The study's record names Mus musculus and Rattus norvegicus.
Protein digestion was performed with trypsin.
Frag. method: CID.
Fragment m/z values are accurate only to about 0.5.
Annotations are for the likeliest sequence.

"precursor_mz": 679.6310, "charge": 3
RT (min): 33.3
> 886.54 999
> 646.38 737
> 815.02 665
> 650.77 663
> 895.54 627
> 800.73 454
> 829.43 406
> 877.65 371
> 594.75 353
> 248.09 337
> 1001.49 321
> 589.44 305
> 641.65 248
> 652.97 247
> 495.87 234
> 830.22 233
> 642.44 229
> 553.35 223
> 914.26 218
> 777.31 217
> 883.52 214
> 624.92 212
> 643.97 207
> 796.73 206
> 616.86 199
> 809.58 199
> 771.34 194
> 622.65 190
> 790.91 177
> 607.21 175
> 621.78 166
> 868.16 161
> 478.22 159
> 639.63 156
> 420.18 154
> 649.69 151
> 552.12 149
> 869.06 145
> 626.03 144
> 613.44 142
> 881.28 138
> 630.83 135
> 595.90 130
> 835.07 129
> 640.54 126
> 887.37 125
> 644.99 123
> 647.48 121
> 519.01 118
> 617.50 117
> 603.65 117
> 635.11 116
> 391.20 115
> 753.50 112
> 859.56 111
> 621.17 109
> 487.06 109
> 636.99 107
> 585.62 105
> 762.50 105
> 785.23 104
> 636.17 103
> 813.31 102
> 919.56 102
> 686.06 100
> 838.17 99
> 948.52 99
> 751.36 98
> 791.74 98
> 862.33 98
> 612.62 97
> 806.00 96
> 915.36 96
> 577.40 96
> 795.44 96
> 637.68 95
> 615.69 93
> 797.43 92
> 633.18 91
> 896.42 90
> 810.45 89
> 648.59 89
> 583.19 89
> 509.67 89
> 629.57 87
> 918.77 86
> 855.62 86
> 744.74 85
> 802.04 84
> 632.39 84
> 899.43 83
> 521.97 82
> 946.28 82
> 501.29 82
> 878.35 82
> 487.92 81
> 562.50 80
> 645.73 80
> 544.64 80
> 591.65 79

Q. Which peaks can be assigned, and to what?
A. y2 = 248.09 | y4 = 420.18 | y7 = 813.31 | y8 = 914.26 | y9 = 1001.49 | y9++ = 501.29 | y14++ = 815.02 | y15++ = 883.52 | y15+++ = 589.44 | b8 = 899.43 | b16++ = 895.54 | b16-H2O++ = 886.54 | b7 or y13++ = 771.34 | y8 iso1 = 915.36

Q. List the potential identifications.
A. EAAHSFQQHSTFMDGDTK
Match confidence: very strong

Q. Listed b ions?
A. b8 and b16.

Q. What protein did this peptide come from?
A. BTB/POZ domain-containing protein 8 (Btbd8, D3YUB6, Mus musculus), residues 1519 to 1536 (shared; other genes: 1).

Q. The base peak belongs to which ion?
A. m/z 886.54 is due to b16-H2O++, that is, the first 16 residues (EAAHSFQQHSTFMDGD), charge 2+ after loss of water.

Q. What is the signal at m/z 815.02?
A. m/z 815.02 represents y14++, namely the last 14 residues (SFQQHSTFMDGDTK), charge 2+.